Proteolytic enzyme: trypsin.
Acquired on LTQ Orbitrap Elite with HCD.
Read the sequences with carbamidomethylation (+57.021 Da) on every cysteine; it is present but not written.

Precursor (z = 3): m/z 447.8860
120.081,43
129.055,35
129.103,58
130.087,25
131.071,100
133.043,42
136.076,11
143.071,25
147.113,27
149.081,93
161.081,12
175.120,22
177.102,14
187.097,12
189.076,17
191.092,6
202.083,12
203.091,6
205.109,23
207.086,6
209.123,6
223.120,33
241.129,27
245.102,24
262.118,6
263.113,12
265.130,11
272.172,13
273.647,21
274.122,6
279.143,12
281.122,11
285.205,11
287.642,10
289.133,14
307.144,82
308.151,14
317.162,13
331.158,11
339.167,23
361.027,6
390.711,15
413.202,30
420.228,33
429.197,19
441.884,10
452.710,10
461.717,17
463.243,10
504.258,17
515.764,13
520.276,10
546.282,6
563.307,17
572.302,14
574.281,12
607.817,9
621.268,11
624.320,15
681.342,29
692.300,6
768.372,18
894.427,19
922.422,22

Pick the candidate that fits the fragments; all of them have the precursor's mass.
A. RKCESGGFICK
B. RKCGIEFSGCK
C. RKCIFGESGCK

(A)
Looking at matched b and y ions, we get 13 for A, 4 for B and 4 for C.

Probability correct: 99%
Peak annotations:
ion	m/z
y1	147.113
y2	307.144
y3	420.228
y5	624.320
y6	681.342
y7	768.372
b2	285.205
b3^2	223.120
b4	574.281
b4^2	287.642
b5^2	331.158
b8	922.422
b8^2	461.717
y1-H2O	129.103
y1-NH3	130.087
y2-H2O	289.133
b8-H2O^2	452.710
a4	546.282
a8	894.427
p-H2O^3	441.884
internal SGG	202.083
internal GGF	262.118
F immonium	120.081
C(cam) immonium	133.043